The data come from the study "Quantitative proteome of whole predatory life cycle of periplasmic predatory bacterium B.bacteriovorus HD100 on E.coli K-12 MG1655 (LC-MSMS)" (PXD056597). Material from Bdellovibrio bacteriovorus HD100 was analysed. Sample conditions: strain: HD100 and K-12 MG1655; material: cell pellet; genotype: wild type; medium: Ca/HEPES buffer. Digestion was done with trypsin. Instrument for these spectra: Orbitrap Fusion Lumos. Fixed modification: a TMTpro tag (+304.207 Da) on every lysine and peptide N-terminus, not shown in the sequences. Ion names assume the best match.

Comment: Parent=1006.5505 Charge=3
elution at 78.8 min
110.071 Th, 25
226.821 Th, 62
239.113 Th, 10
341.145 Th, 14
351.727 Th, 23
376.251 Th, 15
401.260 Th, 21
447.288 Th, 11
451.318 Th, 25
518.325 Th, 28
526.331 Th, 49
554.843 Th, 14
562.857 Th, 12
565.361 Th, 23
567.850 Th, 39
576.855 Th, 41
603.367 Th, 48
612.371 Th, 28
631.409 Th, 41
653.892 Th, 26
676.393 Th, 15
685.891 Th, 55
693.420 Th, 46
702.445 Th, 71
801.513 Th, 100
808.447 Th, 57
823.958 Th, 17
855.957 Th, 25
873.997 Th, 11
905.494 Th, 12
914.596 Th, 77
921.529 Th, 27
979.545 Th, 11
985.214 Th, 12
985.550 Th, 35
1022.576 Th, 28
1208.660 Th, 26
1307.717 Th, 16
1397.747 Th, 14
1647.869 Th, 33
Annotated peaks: 451.318 -> y1 +K; 565.361 -> y2 +N; 693.420 -> y3 +Q; 808.447 -> y4 +D; 921.529 -> y5 +I; 1022.576 -> y6 +T; 1208.660 -> y7 +W; 1307.717 -> y8 +V; 1647.869 -> y12; 376.251 -> b1 +A; 447.288 -> b2 +A; 518.325 -> b3 +A; 631.409 -> b4 +I; 702.445 -> b5 +A; 801.513 -> b6 +V; 914.596 -> b7 +I; 526.331 -> b8²⁺ +H; 576.855 -> b9²⁺ +T; 612.371 -> b10²⁺ +A; 685.891 -> b11²⁺ +M[Oxidation]; 855.957 -> b15²⁺; 905.494 -> b16²⁺ +V; 676.393 -> y3-NH3; 567.850 -> b9-H2O²⁺; 603.367 -> b10-H2O²⁺; 985.214 -> precursor-CH4SO³⁺; 239.113 -> int(HT); 341.145 -> int(PAGD); 110.071 -> Imm-H; 985.550 -> precursor-CH4SO³⁺ isotope
Shortlist:
- AAAIAVIHTAM[Oxidation]PAGDVWTIDQNK (confidence 99%)
Modifications: oxidation on M11
Elemental formula: C122[13C]14H219N31[15N]4O39S
Theoretical neutral mass: 3016.6301 Da
Share of listed intensity explained: 83%
Backbone bonds with an ion: 19 of 22
Source protein: Fimbrial protein pilA (pilA, Q6MNG6)
Location: 158-180
Taxon: Bdellovibrio bacteriovorus
Measured neutral mass: 3016.630 Da